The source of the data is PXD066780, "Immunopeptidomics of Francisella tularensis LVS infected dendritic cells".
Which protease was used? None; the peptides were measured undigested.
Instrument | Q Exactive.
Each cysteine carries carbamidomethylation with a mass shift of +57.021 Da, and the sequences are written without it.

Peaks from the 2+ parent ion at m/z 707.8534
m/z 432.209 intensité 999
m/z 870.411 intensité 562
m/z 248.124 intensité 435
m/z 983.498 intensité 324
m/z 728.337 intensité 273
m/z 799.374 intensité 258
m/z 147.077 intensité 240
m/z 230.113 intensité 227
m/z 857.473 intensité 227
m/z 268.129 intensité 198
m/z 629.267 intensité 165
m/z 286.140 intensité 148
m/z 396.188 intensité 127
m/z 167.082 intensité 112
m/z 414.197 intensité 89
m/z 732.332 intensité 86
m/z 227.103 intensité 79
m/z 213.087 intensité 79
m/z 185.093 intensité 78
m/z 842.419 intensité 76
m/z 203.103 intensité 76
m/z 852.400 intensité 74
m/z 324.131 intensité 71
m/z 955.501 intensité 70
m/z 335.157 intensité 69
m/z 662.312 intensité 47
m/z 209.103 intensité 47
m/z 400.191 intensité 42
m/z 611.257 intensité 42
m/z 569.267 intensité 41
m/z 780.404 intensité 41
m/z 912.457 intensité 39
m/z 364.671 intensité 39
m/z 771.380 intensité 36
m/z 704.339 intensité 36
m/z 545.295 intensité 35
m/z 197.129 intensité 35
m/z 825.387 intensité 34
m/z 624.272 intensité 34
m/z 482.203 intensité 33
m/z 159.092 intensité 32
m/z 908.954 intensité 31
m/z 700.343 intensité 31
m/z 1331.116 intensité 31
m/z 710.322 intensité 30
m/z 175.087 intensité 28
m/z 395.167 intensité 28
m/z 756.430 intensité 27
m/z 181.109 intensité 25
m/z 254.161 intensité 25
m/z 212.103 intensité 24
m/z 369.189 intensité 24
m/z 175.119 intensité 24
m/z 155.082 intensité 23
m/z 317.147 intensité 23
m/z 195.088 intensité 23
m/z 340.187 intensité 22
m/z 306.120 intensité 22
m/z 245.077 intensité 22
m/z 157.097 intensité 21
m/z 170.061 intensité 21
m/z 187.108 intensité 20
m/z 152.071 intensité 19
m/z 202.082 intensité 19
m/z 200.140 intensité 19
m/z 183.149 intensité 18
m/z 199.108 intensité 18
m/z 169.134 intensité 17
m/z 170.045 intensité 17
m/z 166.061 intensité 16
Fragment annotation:
432.209 → y4
870.411 → b9
248.124 → y2
983.498 → b10
728.337 → b7
799.374 → b8
147.077 → y1
230.113 → y2-H2O
268.129 → int PST-H2O
629.267 → b6
286.140 → int PST
167.082 → int PS-H2O
414.197 → y4-H2O
185.093 → int PS
842.419 → a9
852.400 → b9-H2O
324.131 → b3
955.501 → a10
335.157 → y3
209.103 → b2
400.191 → b8 2+
611.257 → b6-H2O
364.671 → b7 2+
771.380 → a8
545.295 → y5
482.203 → b5
700.343 → a7
710.322 → b7-H2O
395.167 → b4
181.109 → a2
317.147 → y3-H2O
306.120 → b3-H2O
157.097 → int PS-CO
Leading candidate: HADASFVAAIPSTQ
P(correct): 0.99
Formula: C62H95N17O21
Precursor error: +2.4 ppm
Backbone bonds with an ion: 12 of 13
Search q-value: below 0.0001
Protein: Semaphorin-4A (Sema4a, Q62178)
Position in protein: 228-241
Taxon: Mus musculus
Observed mass: 1413.692 Da